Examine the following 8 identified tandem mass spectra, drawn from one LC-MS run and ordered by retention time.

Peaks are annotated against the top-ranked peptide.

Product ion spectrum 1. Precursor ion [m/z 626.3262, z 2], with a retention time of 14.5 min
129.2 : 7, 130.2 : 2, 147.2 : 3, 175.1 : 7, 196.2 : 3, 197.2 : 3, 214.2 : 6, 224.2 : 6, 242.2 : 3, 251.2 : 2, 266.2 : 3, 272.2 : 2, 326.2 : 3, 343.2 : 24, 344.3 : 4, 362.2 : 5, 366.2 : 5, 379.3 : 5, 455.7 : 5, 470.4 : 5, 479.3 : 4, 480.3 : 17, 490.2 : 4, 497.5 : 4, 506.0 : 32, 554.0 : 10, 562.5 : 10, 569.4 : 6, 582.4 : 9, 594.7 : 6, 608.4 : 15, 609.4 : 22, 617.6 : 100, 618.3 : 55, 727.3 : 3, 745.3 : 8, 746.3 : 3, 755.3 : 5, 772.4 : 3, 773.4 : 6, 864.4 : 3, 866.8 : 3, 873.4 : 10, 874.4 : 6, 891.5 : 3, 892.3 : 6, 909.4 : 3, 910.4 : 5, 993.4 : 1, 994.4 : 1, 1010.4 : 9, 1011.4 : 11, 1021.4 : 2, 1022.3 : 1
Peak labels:
| m/z | ion |
|---|---|
| 617.6 | parent-18^2 |
| 506.0 | y8^2 |
| 343.2 | y3 |
| 480.3 | y4 |
| 873.4 | y7 |
| 562.5 | y9^2 |
| 1010.4 | y8 |
| 745.3 | y6 |
| 214.2 | a2 |
| 874.4 | y7 13C |
| 892.3 | b7-17 |
| 224.2 | b2-18 |
| 755.3 | b6-17 |
| 362.2 | b3-17 |
| 379.3 | b3 |
| 479.3 | a4 |
| 490.2 | b4-17 |
| 746.3 | y6 13C |
| 242.2 | b2 |
| 909.4 | b7 |
| 772.4 | b6 |
| 326.2 | y3-17 |
| 891.5 | b7-18 |
| 993.4 | y8-17 |
| 994.4 | y8-17 13C |
Peptide matches:
#1 QLHQQHHPRA: near certain

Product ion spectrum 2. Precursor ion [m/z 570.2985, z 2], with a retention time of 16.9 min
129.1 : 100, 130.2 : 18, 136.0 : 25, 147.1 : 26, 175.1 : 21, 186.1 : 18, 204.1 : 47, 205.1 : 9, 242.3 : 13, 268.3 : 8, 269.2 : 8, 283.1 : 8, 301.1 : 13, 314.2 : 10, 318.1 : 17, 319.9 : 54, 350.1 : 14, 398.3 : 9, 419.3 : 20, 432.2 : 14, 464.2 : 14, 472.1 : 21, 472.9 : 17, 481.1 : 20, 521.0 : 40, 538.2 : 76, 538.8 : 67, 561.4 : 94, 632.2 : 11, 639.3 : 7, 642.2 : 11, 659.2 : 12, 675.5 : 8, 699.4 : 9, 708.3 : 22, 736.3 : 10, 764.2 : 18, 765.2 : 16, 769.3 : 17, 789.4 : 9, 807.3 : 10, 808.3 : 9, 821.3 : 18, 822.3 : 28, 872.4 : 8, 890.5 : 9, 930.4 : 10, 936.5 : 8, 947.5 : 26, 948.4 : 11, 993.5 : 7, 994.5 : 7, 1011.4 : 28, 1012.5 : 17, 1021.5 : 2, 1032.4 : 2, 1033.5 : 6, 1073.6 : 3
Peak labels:
| m/z | ion |
|---|---|
| 129.1 | y1-18 |
| 561.4 | parent-18^2 |
| 204.1 | y2 |
| 1011.4 | y9 |
| 822.3 | b7 |
| 147.1 | y1 |
| 136.0 | imm(Y) |
| 708.3 | y6 |
| 481.1 | y4 |
| 186.1 | b2 |
| 318.1 | y3 |
| 1012.5 | y9 13C |
| 464.2 | y4-17 |
| 432.2 | b4 |
| 301.1 | y3-17 |
| 659.2 | b6 |
| 642.2 | b6-17 |
| 807.3 | y7 |
| 936.5 | b8 |
| 993.5 | b9 |
Peptide matches:
#1 KGM(ox)VLNYNGK: near certain

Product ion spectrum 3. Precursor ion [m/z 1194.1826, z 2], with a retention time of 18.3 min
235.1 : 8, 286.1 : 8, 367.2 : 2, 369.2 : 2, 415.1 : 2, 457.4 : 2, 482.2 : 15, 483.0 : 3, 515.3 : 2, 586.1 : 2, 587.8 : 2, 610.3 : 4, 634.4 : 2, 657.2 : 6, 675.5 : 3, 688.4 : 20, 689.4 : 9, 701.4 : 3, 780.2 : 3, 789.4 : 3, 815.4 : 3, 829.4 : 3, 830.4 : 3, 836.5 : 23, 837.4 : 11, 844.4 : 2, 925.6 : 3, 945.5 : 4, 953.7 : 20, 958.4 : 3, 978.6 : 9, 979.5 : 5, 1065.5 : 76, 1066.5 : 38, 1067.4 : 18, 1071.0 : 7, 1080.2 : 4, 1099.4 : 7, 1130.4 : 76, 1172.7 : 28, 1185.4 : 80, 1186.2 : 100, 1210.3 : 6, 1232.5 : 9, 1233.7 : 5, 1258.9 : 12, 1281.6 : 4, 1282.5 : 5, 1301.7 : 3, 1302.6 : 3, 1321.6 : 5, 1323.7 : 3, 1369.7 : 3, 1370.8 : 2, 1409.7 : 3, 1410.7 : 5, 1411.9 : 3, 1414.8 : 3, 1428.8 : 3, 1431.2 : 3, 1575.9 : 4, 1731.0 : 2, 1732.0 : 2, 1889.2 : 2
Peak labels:
| m/z | ion |
|---|---|
| 1186.2 | parent-17^2 |
| 1185.4 | parent-18^2 |
| 953.7 | b17^2 |
| 482.2 | y4 |
| 978.6 | y9 |
| 286.1 | b2 |
| 657.2 | b5 |
| 979.5 | y9 13C |
| 1281.6 | b11 |
| 610.3 | y5 |
| 483.0 | y4 13C |
| 1409.7 | b12 |
| 415.1 | b3 |
| 367.2 | y3-18 |
| 1731.0 | y16 |
| 1732.0 | y16 13C |
Peptide matches:
#1 REEIERGQVLAKPGTIKPHTK: very likely

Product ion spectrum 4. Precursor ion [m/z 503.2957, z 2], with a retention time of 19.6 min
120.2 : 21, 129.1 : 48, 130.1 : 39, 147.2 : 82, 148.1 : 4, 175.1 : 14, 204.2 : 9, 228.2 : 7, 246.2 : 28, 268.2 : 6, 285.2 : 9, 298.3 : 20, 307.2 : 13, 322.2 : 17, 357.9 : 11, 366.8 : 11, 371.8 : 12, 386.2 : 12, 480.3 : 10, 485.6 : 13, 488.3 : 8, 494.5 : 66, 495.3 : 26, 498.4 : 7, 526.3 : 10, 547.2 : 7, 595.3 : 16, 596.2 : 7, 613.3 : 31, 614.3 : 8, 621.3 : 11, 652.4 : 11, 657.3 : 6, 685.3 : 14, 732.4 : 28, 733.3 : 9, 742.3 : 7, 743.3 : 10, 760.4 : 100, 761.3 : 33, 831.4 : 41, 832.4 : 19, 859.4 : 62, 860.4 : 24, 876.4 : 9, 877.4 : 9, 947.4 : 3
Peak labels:
| m/z | ion |
|---|---|
| 760.4 | b6 |
| 147.2 | y1 |
| 494.5 | parent-18^2 |
| 859.4 | b7 |
| 129.1 | y1-18 |
| 761.3 | b6 13C |
| 613.3 | b5 |
| 246.2 | y2 |
| 732.4 | a6 |
| 860.4 | b7 13C |
| 120.2 | imm(F) |
| 595.3 | b5-18 |
| 307.2 | b5^2 |
| 480.3 | y4 |
| 526.3 | b4 |
| 743.3 | b6-17 |
| 285.2 | b2 |
| 614.3 | b5 13C |
| 498.4 | a4 |
| 742.3 | b6-18 |
| 228.2 | y2-18 |
| 268.2 | b2-17 |
Peptide matches:
#1 QRQISFVK: very likely

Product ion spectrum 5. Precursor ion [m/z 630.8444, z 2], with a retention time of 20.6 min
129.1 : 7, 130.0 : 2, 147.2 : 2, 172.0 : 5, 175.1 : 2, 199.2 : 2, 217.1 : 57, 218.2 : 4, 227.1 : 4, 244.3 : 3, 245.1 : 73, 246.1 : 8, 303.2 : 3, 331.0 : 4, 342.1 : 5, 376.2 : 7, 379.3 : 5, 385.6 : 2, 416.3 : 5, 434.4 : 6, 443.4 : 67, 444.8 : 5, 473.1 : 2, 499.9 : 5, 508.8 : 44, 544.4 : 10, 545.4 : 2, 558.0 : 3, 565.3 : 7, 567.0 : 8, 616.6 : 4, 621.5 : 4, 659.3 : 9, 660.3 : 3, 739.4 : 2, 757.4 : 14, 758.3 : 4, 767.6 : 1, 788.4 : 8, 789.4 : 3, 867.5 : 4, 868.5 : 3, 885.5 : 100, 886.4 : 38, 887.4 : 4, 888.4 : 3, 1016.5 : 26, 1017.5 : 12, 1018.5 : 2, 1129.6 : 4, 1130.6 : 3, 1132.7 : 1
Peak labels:
| m/z | ion |
|---|---|
| 885.5 | y7 |
| 245.1 | b2 |
| 443.4 | y7^2 |
| 217.1 | a2 |
| 508.8 | y8^2 |
| 886.4 | y7 13C |
| 1016.5 | y8 |
| 1017.5 | y8 13C |
| 544.4 | y4 |
| 659.3 | y5 |
| 788.4 | y6 |
| 376.2 | b3 |
| 129.1 | y1-18 |
| 565.3 | y9^2 |
| 416.3 | y3 |
| 1129.6 | y9 |
| 227.1 | b2-18 |
| 867.5 | y7-18 |
| 789.4 | y6 13C |
| 660.3 | y5 13C |
| 303.2 | y2 |
| 1130.6 | y9 13C |
| 473.1 | b4 |
| 545.4 | y4 13C |
Peptide matches:
#1 MLMPEDKIRK: near certain

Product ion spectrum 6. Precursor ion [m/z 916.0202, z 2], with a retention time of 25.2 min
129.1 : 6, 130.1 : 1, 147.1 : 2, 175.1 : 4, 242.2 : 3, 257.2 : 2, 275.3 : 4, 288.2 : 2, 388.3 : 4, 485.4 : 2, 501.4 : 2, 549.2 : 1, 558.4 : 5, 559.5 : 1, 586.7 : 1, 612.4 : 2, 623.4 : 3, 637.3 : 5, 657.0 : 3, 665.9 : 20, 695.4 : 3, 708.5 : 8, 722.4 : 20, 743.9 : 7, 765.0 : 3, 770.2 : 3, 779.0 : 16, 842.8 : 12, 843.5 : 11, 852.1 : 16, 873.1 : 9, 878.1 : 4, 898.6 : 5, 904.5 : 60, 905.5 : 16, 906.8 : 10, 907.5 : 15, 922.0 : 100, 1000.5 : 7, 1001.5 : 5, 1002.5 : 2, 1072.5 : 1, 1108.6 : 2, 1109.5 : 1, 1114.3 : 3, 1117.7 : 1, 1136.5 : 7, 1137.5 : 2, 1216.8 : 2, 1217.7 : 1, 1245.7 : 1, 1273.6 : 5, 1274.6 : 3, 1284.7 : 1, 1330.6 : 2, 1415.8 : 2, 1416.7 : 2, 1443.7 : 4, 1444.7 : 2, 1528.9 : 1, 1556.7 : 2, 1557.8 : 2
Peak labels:
| m/z | ion |
|---|---|
| 722.4 | b12^2 |
| 665.9 | b11^2 |
| 779.0 | b13^2 |
| 842.8 | b14^2 |
| 843.5 | b7-18 |
| 906.8 | parent-18^2 |
| 1136.5 | b9 |
| 129.1 | y1-18 |
| 637.3 | b10^2 |
| 1273.6 | b10 |
| 558.4 | y5 |
| 1443.7 | b12 |
| 388.3 | y3 |
| 275.3 | y2 |
| 1274.6 | b10 13C |
| 695.4 | y6 |
| 1108.6 | a9 |
| 147.1 | y1 |
| 1415.8 | a12 |
| 1137.5 | b9 13C |
| 1330.6 | b11 |
| 1444.7 | b12 13C |
| 257.2 | y2-18 |
| 501.4 | y4 |
| 559.5 | y5 13C |
Peptide matches:
#1 LTNRQTFQFHGILKK: near certain

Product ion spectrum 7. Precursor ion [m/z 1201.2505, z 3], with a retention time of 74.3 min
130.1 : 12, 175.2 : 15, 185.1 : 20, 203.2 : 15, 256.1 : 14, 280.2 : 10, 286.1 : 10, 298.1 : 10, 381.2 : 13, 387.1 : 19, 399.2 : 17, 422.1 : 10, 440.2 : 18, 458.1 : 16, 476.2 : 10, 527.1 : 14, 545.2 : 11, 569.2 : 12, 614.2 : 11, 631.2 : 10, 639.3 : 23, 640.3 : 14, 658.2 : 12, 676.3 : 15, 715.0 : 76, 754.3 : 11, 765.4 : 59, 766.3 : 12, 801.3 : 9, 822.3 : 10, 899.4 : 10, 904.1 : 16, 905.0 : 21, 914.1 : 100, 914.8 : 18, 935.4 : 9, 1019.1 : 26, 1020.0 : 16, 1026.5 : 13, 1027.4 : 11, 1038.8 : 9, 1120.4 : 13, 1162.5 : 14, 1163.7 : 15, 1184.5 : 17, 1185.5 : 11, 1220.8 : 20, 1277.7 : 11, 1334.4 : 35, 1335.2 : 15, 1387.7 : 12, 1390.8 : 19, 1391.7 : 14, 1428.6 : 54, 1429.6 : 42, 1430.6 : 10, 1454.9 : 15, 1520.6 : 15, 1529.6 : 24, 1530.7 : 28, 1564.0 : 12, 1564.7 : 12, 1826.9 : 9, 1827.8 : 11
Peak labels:
| m/z | ion |
|---|---|
| 914.1 | y17^2 |
| 715.0 | y13^2 |
| 765.4 | y14^2 |
| 1428.6 | y13 |
| 1429.6 | y13 13C |
| 1334.4 | y25^2 |
| 1019.1 | y19^2 |
| 1529.6 | y14 |
| 639.3 | y5 |
| 905.0 | y17-18^2 |
| 1220.8 | y23^2 |
| 1390.8 | y26^2 |
| 387.1 | b4-18 |
| 1184.5 | y11 |
| 458.1 | b5-18 |
| 1163.7 | y22^2 |
| 203.2 | b2 or b4^2 |
| 1454.9 | y27^2 |
| 1520.6 | y28^2 |
| 1162.5 | b11 |
| 1120.4 | y21^2 |
| 1026.5 | y9 |
| 1564.0 | y29^2 |
| 545.2 | b6-18 |
| 1827.8 | y17 13C |
| 754.3 | y6 |
| 1185.5 | y11 13C |
| 822.3 | b8 |
| 286.1 | b3-18 |
| 476.2 | b5 |
| 935.4 | b9 |
| 1826.9 | y17 |
Peptide matches:
#1 TTTTASMQINLNSSDPLPTVTPFSASNADSYNKK: near certain

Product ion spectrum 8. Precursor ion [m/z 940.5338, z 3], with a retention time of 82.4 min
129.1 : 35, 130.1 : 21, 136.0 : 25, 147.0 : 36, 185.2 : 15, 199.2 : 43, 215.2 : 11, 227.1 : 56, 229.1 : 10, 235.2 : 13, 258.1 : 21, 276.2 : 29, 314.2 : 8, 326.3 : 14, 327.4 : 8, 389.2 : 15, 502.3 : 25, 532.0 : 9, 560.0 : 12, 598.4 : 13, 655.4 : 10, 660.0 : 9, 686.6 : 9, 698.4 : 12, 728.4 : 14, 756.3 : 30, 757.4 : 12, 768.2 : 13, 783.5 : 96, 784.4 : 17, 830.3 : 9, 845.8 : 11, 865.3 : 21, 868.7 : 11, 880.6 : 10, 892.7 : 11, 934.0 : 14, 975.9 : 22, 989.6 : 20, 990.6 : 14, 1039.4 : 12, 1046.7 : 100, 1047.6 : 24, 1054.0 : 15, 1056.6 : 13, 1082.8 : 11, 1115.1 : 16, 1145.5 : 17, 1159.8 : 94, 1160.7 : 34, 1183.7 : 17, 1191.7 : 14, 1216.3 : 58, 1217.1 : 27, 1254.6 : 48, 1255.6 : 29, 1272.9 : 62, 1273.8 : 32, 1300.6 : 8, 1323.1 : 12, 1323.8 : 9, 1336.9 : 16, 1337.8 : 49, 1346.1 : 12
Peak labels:
| m/z | ion |
|---|---|
| 1046.7 | b18^2 |
| 783.5 | y13^2 |
| 1159.8 | b20^2 |
| 1272.9 | b22^2 |
| 1216.3 | b21^2 |
| 227.1 | b2 |
| 1254.6 | b11 |
| 199.2 | a2 |
| 147.0 | y1 |
| 129.1 | y1-18 |
| 756.3 | y19^3 |
| 1255.6 | b11 13C |
| 276.2 | y2 |
| 502.3 | y4 |
| 975.9 | y16^2 |
| 865.3 | y22^3 |
| 258.1 | y2-18 |
| 989.6 | b17^2 |
| 389.2 | y3 |
| 728.4 | y6 |
| 326.3 | b3 |
Peptide matches:
#1 IIVIDVSENRDERLVLINPELLEK: very likely

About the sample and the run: The enzyme used for digestion was trypsin. Precursors were fragmented using HCD; instrument: Orbitrap Fusion. Low-resolution MS/MS; allow 0.5 m/z on fragment masses.